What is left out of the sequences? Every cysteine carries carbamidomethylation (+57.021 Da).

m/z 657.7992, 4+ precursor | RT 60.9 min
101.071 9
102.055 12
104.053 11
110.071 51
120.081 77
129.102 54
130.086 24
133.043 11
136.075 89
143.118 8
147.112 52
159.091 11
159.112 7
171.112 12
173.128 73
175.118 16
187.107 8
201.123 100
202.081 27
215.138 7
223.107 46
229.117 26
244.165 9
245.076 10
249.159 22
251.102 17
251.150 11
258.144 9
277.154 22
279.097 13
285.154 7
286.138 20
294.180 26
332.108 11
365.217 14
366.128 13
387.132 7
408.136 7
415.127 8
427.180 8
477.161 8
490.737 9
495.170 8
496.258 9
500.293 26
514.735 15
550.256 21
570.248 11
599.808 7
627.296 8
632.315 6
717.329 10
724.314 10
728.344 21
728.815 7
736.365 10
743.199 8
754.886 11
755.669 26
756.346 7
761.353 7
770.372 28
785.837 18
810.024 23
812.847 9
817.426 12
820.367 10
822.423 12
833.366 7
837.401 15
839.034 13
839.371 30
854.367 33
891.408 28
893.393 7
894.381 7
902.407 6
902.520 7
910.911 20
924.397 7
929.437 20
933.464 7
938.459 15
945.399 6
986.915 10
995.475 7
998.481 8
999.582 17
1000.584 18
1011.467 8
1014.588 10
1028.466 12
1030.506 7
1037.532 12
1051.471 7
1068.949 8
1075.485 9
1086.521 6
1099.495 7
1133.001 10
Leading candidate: ISYDESILHNAGNDAHYTMMAFK - 99%
Mods: none; Monoisotopic mass: 2627.1785 Da; Explained intensity: 63%; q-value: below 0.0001; From protein: Uncharacterized nucleolar protein C2C4.08-like (LOC116306413, A0A6P8J2M6); Location: 289-311; Neutral mass: 2627.168 Da
Fragment ions:
mz,ion
102.055,E immonium
104.053,M immonium
110.071,H immonium
120.081,F immonium
129.102,y1-H2O
130.086,y1-NH3
136.075,Y immonium
147.112,y1
173.128,a2
201.123,b2
223.107,int SY-CO
245.076,int DE
251.102,int SY
251.150,int LH
277.154,y2-NH3
279.097,int YD
294.180,y2
332.108,int DES
365.217,y3
366.128,int SYD
408.136,int YDE
495.170,int SYDE
496.258,y4
514.735,y8^2
550.256,y9^2
627.296,y5
717.329,y19^3
728.344,y6
728.815,y13^2
755.669,y20^3
756.346,b14-H2O^2
785.837,y14^2
810.024,y21^3
839.034,y22^3
839.371,y22^3 M+1
854.367,y15^2
891.408,y7
910.911,y16^2
1028.466,y8
1075.485,y19^2
1099.495,y9
1133.001,y20^2

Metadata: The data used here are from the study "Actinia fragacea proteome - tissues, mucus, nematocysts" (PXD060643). Sample species: Actinia fragacea. Recorded for this sample: material: nematocysts; extract: SDT buffer protein extract, trypsin digest. Protease: trypsin. The data come from Q Exactive HF.